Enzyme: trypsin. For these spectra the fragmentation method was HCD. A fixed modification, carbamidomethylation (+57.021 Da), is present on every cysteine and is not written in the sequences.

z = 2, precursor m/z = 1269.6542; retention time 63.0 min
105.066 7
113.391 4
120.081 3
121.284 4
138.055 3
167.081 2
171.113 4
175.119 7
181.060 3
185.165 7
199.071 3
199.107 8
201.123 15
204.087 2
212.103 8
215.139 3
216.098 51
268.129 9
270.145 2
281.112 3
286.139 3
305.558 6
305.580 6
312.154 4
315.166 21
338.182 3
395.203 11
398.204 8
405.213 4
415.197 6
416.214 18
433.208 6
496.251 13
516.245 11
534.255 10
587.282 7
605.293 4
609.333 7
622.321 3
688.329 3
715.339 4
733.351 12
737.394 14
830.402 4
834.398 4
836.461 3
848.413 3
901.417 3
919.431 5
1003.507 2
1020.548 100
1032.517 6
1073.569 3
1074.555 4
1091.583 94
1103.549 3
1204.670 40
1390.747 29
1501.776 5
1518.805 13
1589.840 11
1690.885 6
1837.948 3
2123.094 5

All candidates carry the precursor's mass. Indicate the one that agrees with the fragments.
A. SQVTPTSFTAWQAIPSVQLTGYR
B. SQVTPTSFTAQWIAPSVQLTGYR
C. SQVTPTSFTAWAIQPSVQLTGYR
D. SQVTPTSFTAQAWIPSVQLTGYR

Answer: B, SQVTPTSFTAQWIAPSVQLTGYR. The b and y ion matches total 18 for A, 20 for B, 17 for C and 18 for D.

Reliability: confident, 99%
Identified fragments:
120.081,immonium F
171.113,internal-TP-CO
175.119,y1
199.071,b2-NH3
199.107,internal-TP
201.123,internal-VT
215.139,internal-LT
216.098,b2
268.129,internal-PTS-H2O
286.139,internal-PTS
315.166,b3
338.182,y2
395.203,y3
398.204,b4-H2O
416.214,b4
433.208,internal-PTSF
496.251,y4
534.255,internal-PTSFT
605.293,internal-PTSFTA
609.333,y5
737.394,y6
830.402,b8-H2O
836.461,y7
848.413,b8
1020.548,y9
1073.569,y10-H2O
1074.555,y10-NH3
1091.583,y10
1204.670,y11
1390.747,y12
1501.776,y13-NH3
1518.805,y13
1589.840,y14
1690.885,y15
1837.948,y16
2123.094,y19